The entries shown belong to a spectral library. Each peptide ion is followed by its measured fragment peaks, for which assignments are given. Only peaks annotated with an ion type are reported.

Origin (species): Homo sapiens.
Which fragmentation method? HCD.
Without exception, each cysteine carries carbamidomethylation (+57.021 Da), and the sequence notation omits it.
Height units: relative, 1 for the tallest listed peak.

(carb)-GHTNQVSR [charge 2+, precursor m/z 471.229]
  110.071|1.00 = imm. H
  412.210|0.47 = y7-H2O++
  704.365|0.47 = y6
  603.318|0.41 = y5
  462.224|0.41 = parent-H2O++
  238.092|0.36 = b2
  421.216|0.29 = y7++
  210.098|0.18 = a2
  175.118|0.18 = y1
  262.150|0.11 = y2
  339.140|0.10 = b3
  489.273|0.09 = y4
  686.353|0.08 = y6-H2O
  361.218|0.07 = y3
  72.081|0.05 = imm. V
  687.339|0.05 = y6-NH3
  158.091|0.05 = y1-NH3
  84.045|0.05 = imm. Q-NH3
  581.240|0.04 = b5
  245.123|0.04 = y2-NH3
  311.144|0.04 = a3
  112.087|0.04 = imm. R-NH3
  586.290|0.03 = y5-NH3
Posterior probability: 99%